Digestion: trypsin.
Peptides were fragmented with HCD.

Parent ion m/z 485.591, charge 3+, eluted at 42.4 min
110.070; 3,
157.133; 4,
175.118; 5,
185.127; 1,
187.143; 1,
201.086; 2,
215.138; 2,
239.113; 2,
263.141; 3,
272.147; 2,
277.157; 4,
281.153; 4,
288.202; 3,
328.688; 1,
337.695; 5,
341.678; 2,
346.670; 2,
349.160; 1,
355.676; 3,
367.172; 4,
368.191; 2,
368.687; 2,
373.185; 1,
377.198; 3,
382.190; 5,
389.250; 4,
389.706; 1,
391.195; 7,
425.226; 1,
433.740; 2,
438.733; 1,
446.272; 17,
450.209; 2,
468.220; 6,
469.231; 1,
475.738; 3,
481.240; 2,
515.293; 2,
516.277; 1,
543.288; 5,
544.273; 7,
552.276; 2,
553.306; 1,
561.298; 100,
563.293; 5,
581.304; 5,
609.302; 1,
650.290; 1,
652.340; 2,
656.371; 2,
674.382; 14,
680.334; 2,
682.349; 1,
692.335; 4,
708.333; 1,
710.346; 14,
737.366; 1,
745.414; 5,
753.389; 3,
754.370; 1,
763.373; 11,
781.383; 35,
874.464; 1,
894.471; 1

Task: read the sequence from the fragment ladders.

For precursor m/z 485.591 and charge 3+: neutral mass 1453.751 Da.

y ladder, read from the C-terminal end, beginning with water plus a proton (19.018):
y1 175.118: +156.100 = R
y2 288.202: +113.084 = L/I
y3 389.250: +101.048 = T
y4 446.272: +57.022 = G
y5 561.298: +115.026 = a gap consistent with D
y6 674.382: +113.084 = L/I
y7 745.414: +71.032 = A
y8 874.464: +129.050 = E
Last y ion to MH+: 580.29 = a gap, left open

b series | from N-terminus | start H+ (1.007):
b? 367.172: +366.165 = a gap, left open
b? 468.220: +101.048 = T
b? 581.304: +113.084 = L/I
b? 710.346: +129.042 = E
b? 781.383: +71.037 = A
b? 894.471: +113.088 = L/I

Together the steps give [gap 366.165]TLEAL[gap 115.026]GTLR, with each open stretch written as its mass. Any L could be I.

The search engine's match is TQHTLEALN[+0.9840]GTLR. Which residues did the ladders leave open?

TQH weighs 366.165, for the gap of 366.165.
N[+0.9840] weighs 115.027, for the gap of 115.026.
Its calculated mass is 1453.753 Da, and the precursor gives 1453.751.

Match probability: 0.99
Ions assigned:
110.070 imm H
157.133 int(AL-CO)
175.118 y1
185.127 int(AL)
187.143 int(TL-CO)
201.086 int(EA)
215.138 int(TL)
239.113 int(HT)
272.147 y5-H2O++
281.153 y5++
288.202 y2
328.688 y6-H2O++
337.695 y6++
346.670 b6-H2O++
349.160 b3-H2O
355.676 b6++
367.172 b3
382.190 b7-H2O++
389.250 y3
391.195 b7++
438.733 b8-H2O++
446.272 y4
450.209 b4-H2O
468.220 b4
481.240 int(HTLE)
543.288 y5-H2O
544.273 y5-NH3
553.306 a5
561.298 y5
563.293 b5-H2O
581.304 b5
656.371 y6-H2O
674.382 y6
682.349 a6
692.335 b6-H2O
710.346 b6
745.414 y7
753.389 a7
763.373 b7-H2O
781.383 b7
874.464 y8
894.471 b8